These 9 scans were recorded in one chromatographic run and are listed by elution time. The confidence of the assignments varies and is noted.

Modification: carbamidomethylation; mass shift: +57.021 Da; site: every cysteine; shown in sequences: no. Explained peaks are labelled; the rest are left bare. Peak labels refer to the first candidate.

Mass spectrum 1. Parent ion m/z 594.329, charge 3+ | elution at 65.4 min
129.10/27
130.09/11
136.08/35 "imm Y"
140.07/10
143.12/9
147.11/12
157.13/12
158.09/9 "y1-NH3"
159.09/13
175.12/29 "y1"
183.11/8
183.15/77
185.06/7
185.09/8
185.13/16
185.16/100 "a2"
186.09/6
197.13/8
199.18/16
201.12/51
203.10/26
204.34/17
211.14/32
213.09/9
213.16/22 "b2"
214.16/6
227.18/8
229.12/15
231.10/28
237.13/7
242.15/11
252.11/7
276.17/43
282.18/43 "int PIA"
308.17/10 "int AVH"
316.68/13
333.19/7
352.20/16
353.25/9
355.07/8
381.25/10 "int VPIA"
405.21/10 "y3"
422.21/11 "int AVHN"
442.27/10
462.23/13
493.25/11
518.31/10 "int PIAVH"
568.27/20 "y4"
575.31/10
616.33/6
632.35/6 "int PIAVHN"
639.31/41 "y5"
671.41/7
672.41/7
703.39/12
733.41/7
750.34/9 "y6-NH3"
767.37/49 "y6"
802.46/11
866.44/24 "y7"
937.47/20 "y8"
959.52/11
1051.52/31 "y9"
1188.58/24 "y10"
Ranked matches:
1. LVPIAVHNAVQAYE[Methyl]SR (confidence 0.80)

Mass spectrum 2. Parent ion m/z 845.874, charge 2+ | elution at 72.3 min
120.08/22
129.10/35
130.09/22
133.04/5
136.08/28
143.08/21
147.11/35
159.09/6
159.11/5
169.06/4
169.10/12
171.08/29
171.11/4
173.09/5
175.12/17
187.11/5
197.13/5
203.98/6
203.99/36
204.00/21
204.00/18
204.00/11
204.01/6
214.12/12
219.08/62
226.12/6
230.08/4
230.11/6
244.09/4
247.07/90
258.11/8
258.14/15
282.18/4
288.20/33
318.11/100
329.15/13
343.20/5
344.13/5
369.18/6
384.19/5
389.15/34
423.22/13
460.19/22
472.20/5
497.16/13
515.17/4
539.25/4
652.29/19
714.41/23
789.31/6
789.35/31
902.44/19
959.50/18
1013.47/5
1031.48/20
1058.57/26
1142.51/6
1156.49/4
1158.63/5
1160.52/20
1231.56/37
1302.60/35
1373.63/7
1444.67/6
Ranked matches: unidentified

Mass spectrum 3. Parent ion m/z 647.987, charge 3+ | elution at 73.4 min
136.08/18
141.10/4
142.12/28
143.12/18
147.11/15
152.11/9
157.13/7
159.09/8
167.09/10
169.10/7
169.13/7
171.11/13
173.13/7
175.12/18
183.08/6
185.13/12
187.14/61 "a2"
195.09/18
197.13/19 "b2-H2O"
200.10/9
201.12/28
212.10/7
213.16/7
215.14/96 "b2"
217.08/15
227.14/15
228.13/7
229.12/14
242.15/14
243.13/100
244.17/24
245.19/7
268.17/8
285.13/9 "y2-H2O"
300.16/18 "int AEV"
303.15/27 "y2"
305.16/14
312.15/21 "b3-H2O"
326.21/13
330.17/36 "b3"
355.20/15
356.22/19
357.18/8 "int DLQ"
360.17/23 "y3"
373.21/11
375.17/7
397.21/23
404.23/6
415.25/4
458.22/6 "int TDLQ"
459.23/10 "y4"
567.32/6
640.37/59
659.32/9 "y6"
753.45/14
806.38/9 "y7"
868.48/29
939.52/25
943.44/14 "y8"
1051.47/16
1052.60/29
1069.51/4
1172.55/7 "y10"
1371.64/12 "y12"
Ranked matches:
1. ITDLQAQTQHFAEVGHF (confidence 0.99)

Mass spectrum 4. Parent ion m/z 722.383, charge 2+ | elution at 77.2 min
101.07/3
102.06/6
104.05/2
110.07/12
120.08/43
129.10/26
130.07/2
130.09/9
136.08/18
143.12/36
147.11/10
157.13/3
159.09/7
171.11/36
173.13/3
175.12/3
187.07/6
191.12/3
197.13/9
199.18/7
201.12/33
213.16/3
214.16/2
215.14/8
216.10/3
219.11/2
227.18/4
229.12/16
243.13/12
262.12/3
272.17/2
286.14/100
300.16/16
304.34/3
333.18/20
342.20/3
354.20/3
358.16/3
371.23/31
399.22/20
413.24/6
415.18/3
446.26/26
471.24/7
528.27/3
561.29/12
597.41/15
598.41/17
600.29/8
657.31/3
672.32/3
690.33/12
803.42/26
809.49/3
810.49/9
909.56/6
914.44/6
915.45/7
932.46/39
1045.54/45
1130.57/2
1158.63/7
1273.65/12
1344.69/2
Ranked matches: no peptide assigned

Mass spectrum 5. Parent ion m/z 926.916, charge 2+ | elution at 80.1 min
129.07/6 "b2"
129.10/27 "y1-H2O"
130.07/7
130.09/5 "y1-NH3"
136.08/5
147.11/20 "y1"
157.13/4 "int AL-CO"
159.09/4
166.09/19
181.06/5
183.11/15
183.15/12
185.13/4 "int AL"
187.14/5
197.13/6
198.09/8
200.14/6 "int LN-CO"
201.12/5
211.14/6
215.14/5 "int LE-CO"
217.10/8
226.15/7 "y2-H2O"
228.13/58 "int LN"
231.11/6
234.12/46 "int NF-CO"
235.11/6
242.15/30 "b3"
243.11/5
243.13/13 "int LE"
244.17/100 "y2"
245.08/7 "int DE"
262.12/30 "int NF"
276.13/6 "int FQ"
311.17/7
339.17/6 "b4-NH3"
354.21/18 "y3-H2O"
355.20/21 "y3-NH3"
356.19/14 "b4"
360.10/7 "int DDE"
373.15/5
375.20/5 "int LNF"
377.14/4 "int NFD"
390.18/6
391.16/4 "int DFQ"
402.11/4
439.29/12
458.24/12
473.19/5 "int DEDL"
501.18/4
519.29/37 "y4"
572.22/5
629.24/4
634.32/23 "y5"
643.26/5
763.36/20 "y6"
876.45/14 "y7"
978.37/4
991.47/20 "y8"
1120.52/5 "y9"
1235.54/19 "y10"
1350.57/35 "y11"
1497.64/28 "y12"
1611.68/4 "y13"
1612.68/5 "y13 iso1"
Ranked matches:
1. GALNFDDEDLEDFQPK (confidence 0.99)

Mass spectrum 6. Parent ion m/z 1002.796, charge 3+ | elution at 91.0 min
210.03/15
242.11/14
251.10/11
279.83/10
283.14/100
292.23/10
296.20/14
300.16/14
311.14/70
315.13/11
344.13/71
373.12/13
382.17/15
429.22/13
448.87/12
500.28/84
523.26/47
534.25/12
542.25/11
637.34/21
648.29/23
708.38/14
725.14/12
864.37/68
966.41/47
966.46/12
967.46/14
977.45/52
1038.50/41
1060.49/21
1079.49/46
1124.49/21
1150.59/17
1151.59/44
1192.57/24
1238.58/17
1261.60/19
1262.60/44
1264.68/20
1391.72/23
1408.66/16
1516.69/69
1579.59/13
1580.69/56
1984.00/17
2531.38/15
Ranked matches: unidentified

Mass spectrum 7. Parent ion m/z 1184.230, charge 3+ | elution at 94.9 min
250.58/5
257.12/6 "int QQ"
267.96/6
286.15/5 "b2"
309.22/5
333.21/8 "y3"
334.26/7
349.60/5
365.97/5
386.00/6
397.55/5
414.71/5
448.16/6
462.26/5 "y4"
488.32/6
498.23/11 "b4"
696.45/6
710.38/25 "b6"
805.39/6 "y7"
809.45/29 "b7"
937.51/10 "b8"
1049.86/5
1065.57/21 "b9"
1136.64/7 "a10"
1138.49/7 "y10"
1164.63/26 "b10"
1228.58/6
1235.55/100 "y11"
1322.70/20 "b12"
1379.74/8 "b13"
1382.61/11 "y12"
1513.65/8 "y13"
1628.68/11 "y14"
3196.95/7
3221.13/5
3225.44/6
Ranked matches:
1. REPDLVVQQVSAGGLESGVDMFPDMSDDLESVK as its M+1 isotope (confidence 0.99)

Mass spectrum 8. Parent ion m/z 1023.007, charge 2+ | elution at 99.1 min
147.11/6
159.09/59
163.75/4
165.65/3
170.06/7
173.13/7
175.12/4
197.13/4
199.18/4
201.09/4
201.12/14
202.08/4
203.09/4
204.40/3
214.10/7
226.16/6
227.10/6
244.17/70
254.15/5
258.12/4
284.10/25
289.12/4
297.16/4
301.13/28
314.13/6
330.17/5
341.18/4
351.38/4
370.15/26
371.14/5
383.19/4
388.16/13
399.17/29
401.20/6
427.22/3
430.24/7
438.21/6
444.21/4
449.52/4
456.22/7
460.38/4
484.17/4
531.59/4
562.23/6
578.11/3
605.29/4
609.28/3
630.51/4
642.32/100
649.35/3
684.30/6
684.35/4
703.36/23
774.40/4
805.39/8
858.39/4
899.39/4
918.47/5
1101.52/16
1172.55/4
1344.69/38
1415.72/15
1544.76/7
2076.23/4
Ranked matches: not identified

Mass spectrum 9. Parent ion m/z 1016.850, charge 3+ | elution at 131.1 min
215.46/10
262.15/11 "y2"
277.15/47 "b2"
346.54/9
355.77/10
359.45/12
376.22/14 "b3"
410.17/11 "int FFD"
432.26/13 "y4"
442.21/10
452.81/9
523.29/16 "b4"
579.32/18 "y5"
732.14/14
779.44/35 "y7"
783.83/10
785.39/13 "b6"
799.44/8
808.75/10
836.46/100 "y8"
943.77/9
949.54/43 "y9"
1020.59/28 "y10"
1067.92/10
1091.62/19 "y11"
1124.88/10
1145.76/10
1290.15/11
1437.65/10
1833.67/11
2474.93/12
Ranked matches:
1. YLVFFDPLDGSSNIDCLAAIGSIFGISR as its M+1 isotope (confidence 0.90)

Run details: Digestion: trypsin. These spectra were measured on Q Exactive.